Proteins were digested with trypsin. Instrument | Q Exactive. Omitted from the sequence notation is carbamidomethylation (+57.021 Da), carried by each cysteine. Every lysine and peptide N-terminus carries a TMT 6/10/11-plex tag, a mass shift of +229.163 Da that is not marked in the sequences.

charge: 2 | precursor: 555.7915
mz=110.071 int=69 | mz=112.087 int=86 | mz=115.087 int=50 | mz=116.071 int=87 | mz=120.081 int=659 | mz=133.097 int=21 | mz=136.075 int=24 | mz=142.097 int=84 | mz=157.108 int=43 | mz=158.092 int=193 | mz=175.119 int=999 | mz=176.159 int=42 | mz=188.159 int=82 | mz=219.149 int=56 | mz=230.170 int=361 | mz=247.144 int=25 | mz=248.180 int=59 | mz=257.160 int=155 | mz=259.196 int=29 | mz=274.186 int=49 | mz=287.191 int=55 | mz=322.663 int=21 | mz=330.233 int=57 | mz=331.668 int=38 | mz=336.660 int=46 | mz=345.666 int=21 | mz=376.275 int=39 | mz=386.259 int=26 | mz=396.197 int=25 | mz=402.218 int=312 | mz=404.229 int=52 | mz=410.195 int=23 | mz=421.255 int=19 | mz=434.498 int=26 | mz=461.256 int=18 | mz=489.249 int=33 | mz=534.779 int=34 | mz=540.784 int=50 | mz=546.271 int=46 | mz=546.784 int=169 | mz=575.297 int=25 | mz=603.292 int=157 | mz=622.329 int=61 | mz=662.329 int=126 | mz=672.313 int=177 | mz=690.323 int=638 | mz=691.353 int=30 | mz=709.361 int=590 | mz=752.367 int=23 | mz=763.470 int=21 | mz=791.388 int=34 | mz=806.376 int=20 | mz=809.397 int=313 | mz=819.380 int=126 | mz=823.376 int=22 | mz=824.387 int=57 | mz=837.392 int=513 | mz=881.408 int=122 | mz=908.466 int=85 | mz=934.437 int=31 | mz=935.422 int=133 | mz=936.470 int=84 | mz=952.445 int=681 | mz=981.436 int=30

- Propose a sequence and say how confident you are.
  GDSGGSFVR
Reliability: 99%

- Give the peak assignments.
  175.12 = y1; 120.08 = immonium F; 690.32 = b6; 709.36 = y7; 837.39 = b7; 230.17 = tag ion; 809.40 = a7; 402.22 = b2; 158.09 = y1-NH3; 672.31 = b6-H2O; 546.78 = parent-H2O^2+; 603.29 = b5; 257.16 = y2-NH3; 662.33 = a6; 819.38 = b7-H2O; 112.09 = immonium R-NH3; 622.33 = y6; 824.39 = y8; 219.15 = int(FV-CO); 287.19 = b1; 404.23 = y3-NH3; 274.19 = y2; 546.27 = b4; 157.11 = y1-H2O; 489.25 = b3; 691.35 = y7-H2O; 259.20 = a1; 247.14 = int(FV); 575.30 = a5; 806.38 = y8-H2O; 421.26 = y3; 461.26 = a3

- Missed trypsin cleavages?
  The peptide contains none.